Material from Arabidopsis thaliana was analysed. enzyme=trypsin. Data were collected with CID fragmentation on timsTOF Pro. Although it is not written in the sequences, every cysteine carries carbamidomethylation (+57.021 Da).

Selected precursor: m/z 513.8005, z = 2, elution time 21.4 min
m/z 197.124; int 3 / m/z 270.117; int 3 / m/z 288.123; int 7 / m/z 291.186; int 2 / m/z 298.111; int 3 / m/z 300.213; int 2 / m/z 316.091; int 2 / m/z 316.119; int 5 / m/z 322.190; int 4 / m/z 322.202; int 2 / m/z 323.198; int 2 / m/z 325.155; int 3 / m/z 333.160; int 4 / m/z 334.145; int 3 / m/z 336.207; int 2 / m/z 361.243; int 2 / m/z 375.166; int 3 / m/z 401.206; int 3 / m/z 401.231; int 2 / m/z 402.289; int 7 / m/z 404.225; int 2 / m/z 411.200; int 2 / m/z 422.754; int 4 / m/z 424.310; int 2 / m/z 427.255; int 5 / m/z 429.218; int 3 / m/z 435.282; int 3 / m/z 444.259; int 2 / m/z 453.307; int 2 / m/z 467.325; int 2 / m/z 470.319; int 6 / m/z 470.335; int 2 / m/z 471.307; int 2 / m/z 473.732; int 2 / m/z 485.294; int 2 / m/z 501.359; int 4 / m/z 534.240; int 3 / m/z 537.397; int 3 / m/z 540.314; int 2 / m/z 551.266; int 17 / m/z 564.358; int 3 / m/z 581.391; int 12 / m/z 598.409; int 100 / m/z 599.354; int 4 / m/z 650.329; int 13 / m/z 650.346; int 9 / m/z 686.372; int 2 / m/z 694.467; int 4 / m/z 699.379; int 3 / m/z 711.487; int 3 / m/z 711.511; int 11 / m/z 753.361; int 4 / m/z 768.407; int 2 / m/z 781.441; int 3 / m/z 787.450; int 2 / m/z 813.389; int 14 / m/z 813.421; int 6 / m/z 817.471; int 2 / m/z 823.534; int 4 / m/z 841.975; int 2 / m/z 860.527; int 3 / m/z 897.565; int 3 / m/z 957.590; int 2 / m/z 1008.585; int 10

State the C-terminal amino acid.
Lysine, i.e. K.

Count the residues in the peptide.
9 residues in total.

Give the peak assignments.
| m/z | ion |
|---|---|
| 598.409 | y5 |
| 581.391 | y5-NH3 |
| 402.289 | y3 |
| 288.123 | a3 |
| 316.119 | b3 |
| 694.467 | y6-NH3 |
| 501.359 | y4 |
| 298.111 | b3-H2O |
| 897.565 | y8 |

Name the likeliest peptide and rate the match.
EGEIPVRVK
Confidence: confident

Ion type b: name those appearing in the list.
b3.

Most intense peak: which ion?
Identity of m/z 598.409: y5 - the last 5 residues (PVRVK), charge 1+.

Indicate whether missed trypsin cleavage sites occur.
1, C-terminal to R7.